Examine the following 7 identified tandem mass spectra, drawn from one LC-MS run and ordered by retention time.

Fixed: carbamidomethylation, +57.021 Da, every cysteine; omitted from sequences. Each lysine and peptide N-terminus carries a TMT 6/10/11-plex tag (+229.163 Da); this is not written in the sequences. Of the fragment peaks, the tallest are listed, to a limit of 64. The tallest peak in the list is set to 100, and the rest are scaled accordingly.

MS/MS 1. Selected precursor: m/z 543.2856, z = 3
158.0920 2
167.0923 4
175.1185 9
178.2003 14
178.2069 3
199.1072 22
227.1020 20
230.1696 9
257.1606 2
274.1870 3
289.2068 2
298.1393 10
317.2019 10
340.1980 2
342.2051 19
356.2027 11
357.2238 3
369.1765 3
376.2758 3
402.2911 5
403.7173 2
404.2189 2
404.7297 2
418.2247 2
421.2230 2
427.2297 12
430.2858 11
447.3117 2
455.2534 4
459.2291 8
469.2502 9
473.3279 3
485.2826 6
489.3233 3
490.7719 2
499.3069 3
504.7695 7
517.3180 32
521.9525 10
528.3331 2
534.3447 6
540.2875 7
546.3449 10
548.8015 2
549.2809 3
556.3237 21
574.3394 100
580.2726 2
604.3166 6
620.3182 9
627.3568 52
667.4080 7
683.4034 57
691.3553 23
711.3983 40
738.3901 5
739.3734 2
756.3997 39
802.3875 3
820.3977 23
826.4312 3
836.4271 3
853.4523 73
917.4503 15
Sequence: SLSGHPEAAQM[Oxidation]VR (99%)
Organism: Mus musculus
Residues the ladder does not order: none
Peak annotations: {"574.3394": "b4", "853.4523": "y8-CH4SO", "683.4034": "a5", "627.3568": "y6-CH4SO", "711.3983": "b5", "756.3997": "y7-CH4SO", "517.3180": "b3", "691.3553": "y6", "820.3977": "y7", "199.1072": "PE-CO internal", "556.3237": "b4-H2O", "227.1020": "PE internal", "917.4503": "y8", "427.2297": "y8-CH4SO++", "430.2858": "b2", "356.2027": "b5++", "521.9525": "parent-CH4SO+++", "317.2019": "b1", "546.3449": "a4", "298.1393": "PEA internal", "230.1696": "whole tag", "469.2502": "b7++", "175.1185": "y1", "620.3182": "y5", "459.2291": "y8++", "504.7695": "b8++", "540.2875": "b9++", "485.2826": "y4-CH4SO", "604.3166": "b10++", "402.2911": "a2", "489.3233": "a3", "549.2809": "y4", "802.3875": "y7-H2O", "369.1765": "PEAA internal", "274.1870": "y2", "357.2238": "y3-CH4SO", "499.3069": "b3-H2O", "289.2068": "a1", "404.7297": "b6++", "158.0920": "y1-NH3", "257.1606": "y2-NH3", "421.2230": "y3"}

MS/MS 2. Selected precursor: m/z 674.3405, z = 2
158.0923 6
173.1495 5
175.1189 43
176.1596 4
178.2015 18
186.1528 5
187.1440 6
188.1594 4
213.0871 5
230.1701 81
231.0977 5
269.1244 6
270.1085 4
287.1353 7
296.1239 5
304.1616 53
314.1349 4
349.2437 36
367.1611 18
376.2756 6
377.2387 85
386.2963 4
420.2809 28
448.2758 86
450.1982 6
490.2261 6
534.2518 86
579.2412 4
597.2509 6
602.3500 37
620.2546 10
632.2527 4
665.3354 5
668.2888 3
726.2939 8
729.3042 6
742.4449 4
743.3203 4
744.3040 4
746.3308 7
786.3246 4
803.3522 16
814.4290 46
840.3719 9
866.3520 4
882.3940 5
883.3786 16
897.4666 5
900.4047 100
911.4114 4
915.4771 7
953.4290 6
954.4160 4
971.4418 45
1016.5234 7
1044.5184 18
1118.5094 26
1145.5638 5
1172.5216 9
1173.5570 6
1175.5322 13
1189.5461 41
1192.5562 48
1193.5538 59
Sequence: FAPGPDTEER (99%)
Organism: Mus musculus
Residues the ladder does not order: P5-D6
Peak annotations: {"900.4047": "y8", "534.2518": "y4", "448.2758": "b2", "377.2387": "b1", "230.1701": "whole tag", "304.1616": "y2", "814.4290": "b6", "971.4418": "y9", "175.1189": "y1", "602.3500": "b4", "349.2437": "a1", "420.2809": "a2", "367.1611": "PGPD internal", "1044.5184": "b8", "883.3786": "y8-NH3", "803.3522": "y7", "287.1353": "y2-NH3", "1016.5234": "a8", "746.3308": "y6", "915.4771": "b7", "1173.5570": "b9", "158.0923": "y1-NH3", "597.2509": "PGPDTE internal", "953.4290": "y9-H2O", "729.3042": "y6-NH3", "882.3940": "y8-H2O", "296.1239": "PDT-H2O internal", "897.4666": "b7-H2O", "213.0871": "PD internal", "1145.5638": "a9", "665.3354": "parent-H2O++", "231.0977": "TE internal", "314.1349": "PDT internal", "954.4160": "y9-NH3", "270.1085": "GPD internal", "786.3246": "y7-NH3", "632.2527": "y5-NH3"}

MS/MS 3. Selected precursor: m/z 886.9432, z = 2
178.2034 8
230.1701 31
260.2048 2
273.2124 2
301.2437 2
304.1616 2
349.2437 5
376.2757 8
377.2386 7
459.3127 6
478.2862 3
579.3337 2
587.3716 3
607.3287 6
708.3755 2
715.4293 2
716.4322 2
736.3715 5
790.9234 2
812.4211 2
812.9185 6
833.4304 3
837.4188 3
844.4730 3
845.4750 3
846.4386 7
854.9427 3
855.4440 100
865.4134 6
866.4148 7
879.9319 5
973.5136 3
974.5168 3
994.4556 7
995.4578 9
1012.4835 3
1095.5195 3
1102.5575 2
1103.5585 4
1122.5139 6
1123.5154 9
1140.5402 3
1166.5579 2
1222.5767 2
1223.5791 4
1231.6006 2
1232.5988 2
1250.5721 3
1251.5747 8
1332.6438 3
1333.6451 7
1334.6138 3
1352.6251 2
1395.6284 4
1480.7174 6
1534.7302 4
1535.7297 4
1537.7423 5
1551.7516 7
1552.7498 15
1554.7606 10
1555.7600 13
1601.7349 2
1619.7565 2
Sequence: FTEEEEQQM[Oxidation]K (90%)
Organism: Mus musculus
Residues the ladder does not order: none
Peak annotations: {"230.1701": "whole tag", "376.2757": "y1", "377.2386": "b1", "994.4556": "b6", "1122.5139": "b7", "865.4134": "b5", "607.3287": "b3", "459.3127": "y2-CH4SO", "349.2437": "a1", "736.3715": "b4", "478.2862": "b2", "587.3716": "y3-CH4SO", "854.9427": "parent-CH4SO++", "837.4188": "a5", "845.4750": "y5-CH4SO M+1", "974.5168": "y6-CH4SO M+1", "1250.5721": "b8", "973.5136": "y6-CH4SO", "844.4730": "y5-CH4SO", "1332.6438": "y9-CH4SO", "708.3755": "a4", "715.4293": "y4-CH4SO", "1102.5575": "y7-CH4SO", "579.3337": "a3", "1232.5988": "y8-CH4SO M+1", "1166.5579": "y7", "1222.5767": "a8", "1231.6006": "y8-CH4SO"}

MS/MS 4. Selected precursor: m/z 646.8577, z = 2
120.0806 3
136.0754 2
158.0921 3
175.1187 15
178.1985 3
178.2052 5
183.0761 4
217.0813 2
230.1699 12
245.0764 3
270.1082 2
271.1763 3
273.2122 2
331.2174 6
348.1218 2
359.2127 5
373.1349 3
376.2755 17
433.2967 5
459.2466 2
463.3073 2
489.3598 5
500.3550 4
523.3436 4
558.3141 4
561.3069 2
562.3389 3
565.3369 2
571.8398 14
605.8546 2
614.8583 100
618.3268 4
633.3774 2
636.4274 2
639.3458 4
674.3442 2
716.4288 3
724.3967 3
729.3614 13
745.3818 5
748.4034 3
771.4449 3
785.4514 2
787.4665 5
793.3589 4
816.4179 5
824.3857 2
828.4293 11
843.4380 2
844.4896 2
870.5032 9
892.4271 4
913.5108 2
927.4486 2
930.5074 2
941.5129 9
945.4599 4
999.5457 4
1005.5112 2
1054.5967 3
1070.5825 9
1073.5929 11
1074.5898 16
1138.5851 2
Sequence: EM[Oxidation]ASEVLLR (90%)
Organism: Mus musculus
Residues the ladder does not order: S4-E5
Peak annotations: {"614.8583": "parent-CH4SO++", "175.1187": "y1", "729.3614": "b5-CH4SO", "230.1699": "whole tag", "828.4293": "b6-CH4SO", "870.5032": "y8-CH4SO", "941.5129": "b7-CH4SO", "331.2174": "a1", "787.4665": "y7", "359.2127": "b1", "500.3550": "y4", "892.4271": "b6", "793.3589": "b5", "271.1763": "y2-NH3", "1054.5967": "b8-CH4SO", "158.0921": "y1-NH3", "716.4288": "y6", "1005.5112": "b7"}

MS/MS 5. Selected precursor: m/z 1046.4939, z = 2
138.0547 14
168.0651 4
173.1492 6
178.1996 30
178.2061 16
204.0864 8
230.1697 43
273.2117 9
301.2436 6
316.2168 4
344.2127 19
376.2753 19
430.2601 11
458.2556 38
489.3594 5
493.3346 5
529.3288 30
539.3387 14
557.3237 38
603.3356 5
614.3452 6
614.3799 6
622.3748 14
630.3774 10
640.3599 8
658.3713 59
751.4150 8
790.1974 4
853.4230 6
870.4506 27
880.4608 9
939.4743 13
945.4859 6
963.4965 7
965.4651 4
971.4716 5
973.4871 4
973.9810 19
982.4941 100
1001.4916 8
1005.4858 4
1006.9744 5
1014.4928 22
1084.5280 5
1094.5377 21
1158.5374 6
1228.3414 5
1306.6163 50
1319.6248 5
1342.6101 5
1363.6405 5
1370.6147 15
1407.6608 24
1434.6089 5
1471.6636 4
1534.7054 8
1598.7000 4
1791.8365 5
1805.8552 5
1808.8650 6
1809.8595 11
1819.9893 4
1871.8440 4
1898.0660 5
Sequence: NNVTPDMM[Oxidation]EEM[Oxidation]YK (90%)
Organism: Mus musculus
Residues the ladder does not order: P5-D6, M8-M11
Peak annotations: {"658.3713": "b4", "230.1697": "whole tag", "458.2556": "b2", "557.3237": "b3", "529.3288": "a3", "870.4506": "b6", "1014.4928": "parent-CH4SO++", "376.2753": "y1", "344.2127": "b1", "1370.6147": "y9-CH4SO", "539.3387": "y2", "622.3748": "y3-CH4SO", "430.2601": "a2", "630.3774": "a4", "880.4608": "y5-CH4SO", "1001.4916": "b7", "751.4150": "y4-CH4SO", "640.3599": "b4-H2O", "1158.5374": "y7-CH4SO", "853.4230": "b6-NH3", "1434.6089": "y9", "1342.6101": "b10-CH4SO", "1084.5280": "b8-CH4SO", "316.2168": "a1", "1471.6636": "y10-CH4SO"}

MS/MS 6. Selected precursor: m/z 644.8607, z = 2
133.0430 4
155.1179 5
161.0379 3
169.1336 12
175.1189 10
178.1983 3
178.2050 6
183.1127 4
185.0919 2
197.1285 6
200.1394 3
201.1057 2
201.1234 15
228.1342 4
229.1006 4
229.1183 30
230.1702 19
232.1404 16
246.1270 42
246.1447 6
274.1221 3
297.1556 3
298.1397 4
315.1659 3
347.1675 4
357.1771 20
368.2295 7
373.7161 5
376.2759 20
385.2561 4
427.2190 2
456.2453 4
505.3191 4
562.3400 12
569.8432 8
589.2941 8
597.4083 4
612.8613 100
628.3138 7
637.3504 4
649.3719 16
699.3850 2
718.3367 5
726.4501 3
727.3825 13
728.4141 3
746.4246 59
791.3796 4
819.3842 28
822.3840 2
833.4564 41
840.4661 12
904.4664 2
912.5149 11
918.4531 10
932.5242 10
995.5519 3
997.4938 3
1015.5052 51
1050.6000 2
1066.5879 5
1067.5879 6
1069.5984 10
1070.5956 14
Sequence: M[Oxidation]GEEVIPLR (90%)
Residues the ladder does not order: G2-E3, P7-L8
Peak annotations: {"612.8613": "parent-CH4SO++", "230.1702": "whole tag", "727.3825": "b5-CH4SO", "840.4661": "b6-CH4SO", "912.5149": "y8", "175.1189": "y1", "368.2295": "y3-NH3", "628.3138": "b4-CH4SO", "385.2561": "y3", "791.3796": "b5", "597.4083": "y5", "726.4501": "y6", "904.4664": "b6", "1050.6000": "b8-CH4SO"}

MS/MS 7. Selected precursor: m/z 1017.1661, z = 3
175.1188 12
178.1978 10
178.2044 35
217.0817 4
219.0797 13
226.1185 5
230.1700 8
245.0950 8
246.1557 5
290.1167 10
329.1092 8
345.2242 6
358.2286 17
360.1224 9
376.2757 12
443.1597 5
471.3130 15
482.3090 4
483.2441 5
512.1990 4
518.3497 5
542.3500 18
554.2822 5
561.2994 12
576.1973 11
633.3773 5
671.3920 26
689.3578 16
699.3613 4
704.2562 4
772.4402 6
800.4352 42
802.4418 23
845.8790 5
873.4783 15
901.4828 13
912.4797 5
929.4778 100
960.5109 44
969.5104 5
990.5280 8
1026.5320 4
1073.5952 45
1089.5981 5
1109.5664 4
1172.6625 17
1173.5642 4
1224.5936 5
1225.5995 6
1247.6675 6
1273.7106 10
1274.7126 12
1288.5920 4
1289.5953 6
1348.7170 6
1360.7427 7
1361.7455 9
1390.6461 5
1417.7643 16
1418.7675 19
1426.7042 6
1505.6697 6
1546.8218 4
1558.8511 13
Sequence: QLAEEEPM[Oxidation]DTDQGSTVLSAIQSEVAR (99%)
Organism: Mus musculus
Residues the ladder does not order: T10-Q12, S22-E23
Peak annotations: {"929.4778": "b6", "1073.5952": "y10", "960.5109": "y9", "800.4352": "b5", "671.3920": "b4", "802.4418": "y7", "1418.7675": "y14 M+1", "542.3500": "b3", "1172.6625": "y11", "358.2286": "b1", "1417.7643": "y14", "689.3578": "y6", "873.4783": "y8", "471.3130": "b2", "901.4828": "a6", "561.2994": "y5", "175.1188": "y1", "1274.7126": "y12 M+1", "576.1973": "PM[Oxidation]DTD internal", "1273.7106": "y12", "360.1224": "PM[Oxidation]D internal", "1361.7455": "y13 M+1", "230.1700": "whole tag", "245.0950": "PM[Oxidation] internal", "1360.7427": "y13", "1225.5995": "b9-CH4SO M+1", "772.4402": "a5", "1289.5953": "b9 M+1", "345.2242": "y3", "1224.5936": "b9-CH4SO", "246.1557": "y2", "1026.5320": "b7", "217.0817": "DT internal", "1173.5642": "b8", "704.2562": "PM[Oxidation]DTDQ internal", "1109.5664": "b8-CH4SO", "1288.5920": "b9"}

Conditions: This sample is of Mus musculus origin. Sample details: run type: fraction series; material: liver; genotype: Hlcs floxed; time: 24 h fasted; tmt mix: eGFP-injected control and iCre-injected Hlcs liver knockout; fraction: 21. Digest: trypsin. The fragmentation method was HCD, and the measurements were made on Orbitrap Fusion Lumos.